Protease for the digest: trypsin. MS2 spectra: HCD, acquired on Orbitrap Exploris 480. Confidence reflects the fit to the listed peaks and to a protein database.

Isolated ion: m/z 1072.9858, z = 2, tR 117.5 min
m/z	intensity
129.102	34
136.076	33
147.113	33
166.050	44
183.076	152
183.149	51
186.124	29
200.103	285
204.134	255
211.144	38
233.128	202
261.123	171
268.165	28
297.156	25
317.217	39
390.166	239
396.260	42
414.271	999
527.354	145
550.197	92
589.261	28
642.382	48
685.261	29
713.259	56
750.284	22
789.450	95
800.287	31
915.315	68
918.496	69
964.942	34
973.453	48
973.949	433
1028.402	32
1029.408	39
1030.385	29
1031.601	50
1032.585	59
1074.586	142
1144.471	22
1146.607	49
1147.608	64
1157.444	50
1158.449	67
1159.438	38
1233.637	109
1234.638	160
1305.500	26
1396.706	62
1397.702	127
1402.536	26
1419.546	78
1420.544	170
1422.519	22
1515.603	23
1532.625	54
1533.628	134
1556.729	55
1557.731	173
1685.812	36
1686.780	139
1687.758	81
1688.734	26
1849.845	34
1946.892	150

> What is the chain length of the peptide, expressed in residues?
Number of residues: 18.

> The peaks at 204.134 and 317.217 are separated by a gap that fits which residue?
Difference 113.083, in line with leucine or isoleucine (L/I) (residue mass 113.084).

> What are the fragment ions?
147.113 is y1 +K, 204.134 is y2 +G, 317.217 is y3 +I, 414.271 is y4 +P, 527.354 is y5 +I, 642.382 is y6 +D, 789.450 is y7 +F, 918.496 is y8 +E, 1146.607 is y10 +DL, 1233.637 is y11 +S, 1396.706 is y12 +Y, 1556.729 is y13 +C(+57.02), 973.453 is y16++ +PYE, 200.103 is b2 +AQ, 297.156 is b3 +P, 589.261 is b5 +YE, 129.102 is y1-H2O, 186.124 is y2-H2O, 396.260 is y4-H2O, 964.942 is y16-NH3++, 183.076 is b2-NH3, 183.149 is internal-IP-CO, 211.144 is internal-IP, 233.128 is internal-PY-CO, 261.123 is internal-PY, 268.165 is internal-PIG, 390.166 is internal-PYE, 550.197 is internal-PYEC(+57.02), 713.259 is internal-PYEC(+57.02)Y, 800.287 is internal-PYEC(+57.02)YS, 136.076 is immonium Y, 1147.608 is y10 iso1, 1234.638 is y11 iso1

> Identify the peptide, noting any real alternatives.
AQPYEC(+57.02)YSDLEFDIPIGK
Confidence: 90%
Alternatives: none close

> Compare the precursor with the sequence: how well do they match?
The calculated value is m/z 1072.9959, and the resulting error is -9.4 ppm.

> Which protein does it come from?
NADH-quinone oxidoreductase subunit D (nuoD, Q1MIL2, Rhizobium johnstonii), residues 234 to 251 (other genes whose proteins hold it: 2).